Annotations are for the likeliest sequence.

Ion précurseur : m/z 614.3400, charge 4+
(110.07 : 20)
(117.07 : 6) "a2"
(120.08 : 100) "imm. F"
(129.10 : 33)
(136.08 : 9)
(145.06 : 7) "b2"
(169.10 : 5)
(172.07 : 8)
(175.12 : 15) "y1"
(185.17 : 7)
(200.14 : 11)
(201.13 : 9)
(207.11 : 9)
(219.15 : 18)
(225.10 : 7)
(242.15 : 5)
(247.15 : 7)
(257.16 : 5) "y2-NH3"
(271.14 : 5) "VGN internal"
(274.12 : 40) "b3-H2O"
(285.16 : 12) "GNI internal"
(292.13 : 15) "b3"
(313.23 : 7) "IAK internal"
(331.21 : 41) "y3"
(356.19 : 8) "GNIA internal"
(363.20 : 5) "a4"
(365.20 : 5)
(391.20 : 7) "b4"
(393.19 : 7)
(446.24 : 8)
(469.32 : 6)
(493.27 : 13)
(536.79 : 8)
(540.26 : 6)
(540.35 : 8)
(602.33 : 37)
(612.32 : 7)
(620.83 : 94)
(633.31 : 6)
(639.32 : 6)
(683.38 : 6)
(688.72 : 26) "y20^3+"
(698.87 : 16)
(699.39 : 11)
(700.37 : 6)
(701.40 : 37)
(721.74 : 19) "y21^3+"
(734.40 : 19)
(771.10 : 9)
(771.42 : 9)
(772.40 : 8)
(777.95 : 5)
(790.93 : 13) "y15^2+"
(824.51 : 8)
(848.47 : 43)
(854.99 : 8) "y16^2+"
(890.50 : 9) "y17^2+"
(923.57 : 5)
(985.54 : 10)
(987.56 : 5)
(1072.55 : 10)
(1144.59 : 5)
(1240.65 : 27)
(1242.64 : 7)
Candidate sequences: {"GSFVGNIAKDLGLEPLALAEQGVR": "probable"}
PTMs: none | Bonds covered: 8 of 23 | Source protein: Protocadherin gamma-A2 (PCDHGA2, Q9Y5H1) | Species: Homo sapiens | Order taken from the database: G1-S2, G5-I7, D10-Q21, G22-V23

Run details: This sample is of Homo sapiens origin. The enzyme used for digestion was trypsin. Frag. method: HCD.